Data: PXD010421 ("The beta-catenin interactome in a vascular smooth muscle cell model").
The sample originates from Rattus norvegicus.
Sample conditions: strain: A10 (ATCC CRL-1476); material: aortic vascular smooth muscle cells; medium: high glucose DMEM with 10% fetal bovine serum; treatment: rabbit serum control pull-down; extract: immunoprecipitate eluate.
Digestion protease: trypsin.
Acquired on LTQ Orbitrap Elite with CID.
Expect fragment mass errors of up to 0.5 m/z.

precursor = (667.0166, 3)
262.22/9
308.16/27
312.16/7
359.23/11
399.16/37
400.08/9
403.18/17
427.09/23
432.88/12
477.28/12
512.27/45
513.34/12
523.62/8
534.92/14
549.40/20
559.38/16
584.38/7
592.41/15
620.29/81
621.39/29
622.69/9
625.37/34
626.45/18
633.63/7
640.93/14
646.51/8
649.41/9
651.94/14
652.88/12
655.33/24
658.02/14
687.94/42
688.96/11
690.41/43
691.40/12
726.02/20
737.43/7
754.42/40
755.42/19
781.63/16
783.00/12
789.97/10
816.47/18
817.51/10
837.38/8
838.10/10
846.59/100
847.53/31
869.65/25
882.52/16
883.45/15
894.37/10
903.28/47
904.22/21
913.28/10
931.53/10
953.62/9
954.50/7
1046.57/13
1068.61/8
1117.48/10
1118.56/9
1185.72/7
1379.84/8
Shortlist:
- H(cam)LLQAPVDDAQEILHSR | possible
- (cam)-HLLQAPVDDAQEILHSR | unlikely
Protein: Protein transport protein SEC23 (Sec23a, F7F6X6); Observed mass: 1998.028 Da
Ions assigned under the best match: 846.59 y15(2+), 620.29 b5, 903.28 y16(2+), 512.27 y4, 690.41 y12(2+), 687.94 b12(2+), 754.42 y6, 399.16 y3, 625.37 y5, 621.39 b5 M+1, 308.16 b2, 869.65 b15(2+), 726.02 y13(2+), 549.40 b4, 755.42 y6 M+1, 816.47 b7, 626.45 y5 M+1, 403.18 b3-H2O, 559.38 b10(2+), 882.52 y7, 592.41 y10(2+), 534.92 y9(2+), 1046.57 b9, 513.34 y4 M+1, 477.28 y8(2+), 359.23 b6(2+), 931.53 b8, 913.28 b16(2+), 789.97 y14(2+), 1117.48 b10, 817.51 b7 M+1, 953.62 y8, 262.22 y2, 400.08 y3 M+1, 523.62 b9(2+), 1068.61 y9, 1379.84 y12, 837.38 y15-H2O(2+), 737.43 y6-NH3, 954.50 y8 M+1